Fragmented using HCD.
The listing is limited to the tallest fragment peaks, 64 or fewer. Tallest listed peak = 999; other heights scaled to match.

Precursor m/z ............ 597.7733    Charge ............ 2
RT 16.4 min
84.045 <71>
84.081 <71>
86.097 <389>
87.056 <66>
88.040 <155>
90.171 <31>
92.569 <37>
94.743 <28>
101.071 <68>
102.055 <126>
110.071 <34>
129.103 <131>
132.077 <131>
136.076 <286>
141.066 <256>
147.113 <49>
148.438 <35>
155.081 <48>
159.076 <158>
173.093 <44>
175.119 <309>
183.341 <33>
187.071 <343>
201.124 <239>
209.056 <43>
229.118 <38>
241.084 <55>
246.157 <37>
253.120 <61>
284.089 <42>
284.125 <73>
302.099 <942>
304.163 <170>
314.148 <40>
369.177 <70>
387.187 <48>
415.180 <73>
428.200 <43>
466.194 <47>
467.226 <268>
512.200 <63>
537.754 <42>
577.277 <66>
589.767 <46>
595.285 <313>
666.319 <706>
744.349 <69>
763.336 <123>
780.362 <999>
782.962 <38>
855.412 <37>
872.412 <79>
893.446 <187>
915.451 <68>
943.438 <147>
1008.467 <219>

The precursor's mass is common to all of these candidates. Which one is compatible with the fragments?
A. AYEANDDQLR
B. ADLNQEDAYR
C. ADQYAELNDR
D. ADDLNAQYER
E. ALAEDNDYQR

(D)

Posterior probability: 99%
Assignments: 175.119 -> y1; 304.163 -> y2; 467.226 -> y3; 595.285 -> y4; 666.319 -> y5; 780.362 -> y6; 893.446 -> y7; 1008.467 -> y8; 187.071 -> b2; 302.099 -> b3; 415.180 -> b4; 577.277 -> y4-H2O; 763.336 -> y6-NH3; 284.089 -> b3-H2O; 512.200 -> b5-NH3; 159.076 -> a2; 387.187 -> a4; 201.124 -> int DL-CO; 229.118 -> int DL; 314.148 -> int NAQ; 84.045 -> imm E-H2O; 86.097 -> imm L/I; 87.056 -> imm N; 88.040 -> imm D; 101.071 -> imm Q; 102.055 -> imm E; 136.076 -> imm Y